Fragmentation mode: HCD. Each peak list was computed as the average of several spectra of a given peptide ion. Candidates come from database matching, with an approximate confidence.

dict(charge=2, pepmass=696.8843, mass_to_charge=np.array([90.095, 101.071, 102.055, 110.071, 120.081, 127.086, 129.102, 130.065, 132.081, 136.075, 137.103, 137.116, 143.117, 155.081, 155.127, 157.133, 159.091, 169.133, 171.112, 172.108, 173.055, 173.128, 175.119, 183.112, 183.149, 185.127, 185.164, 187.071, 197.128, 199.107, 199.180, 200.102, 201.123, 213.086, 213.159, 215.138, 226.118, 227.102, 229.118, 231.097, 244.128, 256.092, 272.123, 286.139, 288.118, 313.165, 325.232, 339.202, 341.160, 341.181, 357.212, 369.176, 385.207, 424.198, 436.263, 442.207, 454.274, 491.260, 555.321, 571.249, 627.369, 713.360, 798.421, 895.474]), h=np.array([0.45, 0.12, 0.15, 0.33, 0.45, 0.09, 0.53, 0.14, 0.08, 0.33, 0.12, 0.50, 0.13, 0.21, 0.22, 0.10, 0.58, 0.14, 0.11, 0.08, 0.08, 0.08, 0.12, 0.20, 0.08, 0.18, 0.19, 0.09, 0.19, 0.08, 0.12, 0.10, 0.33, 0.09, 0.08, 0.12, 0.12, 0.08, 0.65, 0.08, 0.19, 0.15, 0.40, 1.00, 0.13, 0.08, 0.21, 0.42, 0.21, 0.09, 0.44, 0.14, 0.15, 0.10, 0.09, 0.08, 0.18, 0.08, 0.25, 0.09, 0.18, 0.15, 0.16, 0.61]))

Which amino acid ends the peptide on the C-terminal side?
It is lysine (K).

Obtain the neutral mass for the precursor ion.
M = (m/z − 1.00728) × 2 = 1391.754 Da.

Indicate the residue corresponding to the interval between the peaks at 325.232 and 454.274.
The distance between the peaks is 129.042, which fits the residue mass of glutamate (E), 129.043.

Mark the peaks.
y(1) +K(+8) (155.127) | y(3) +GL (325.232) | y(4) +E (454.274) | y(5) +T (555.321) | y(7) +GW (798.421) | y(8) +P (895.474) | b(2) +LD (229.118) | b(3) +G (286.139) | b(4) +V (385.207) | y(1)-H2O (137.116) | y(4)-H2O (436.263) | a(2) (201.123) | a(4) (357.212) | int(DGV) (272.123) | int(TEG) (288.118) | int(PGW) (341.160) | int(PGWT) (442.207) | int(PGWTE) (571.249) | immonium E (102.055) | immonium W (159.091)

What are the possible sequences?
LDGVIPGWTEGLK(+8)
Estimated probability: 99%

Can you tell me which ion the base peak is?
mz=286.139; ion=b(3); description=the first 3 residues (LDG), charge 1+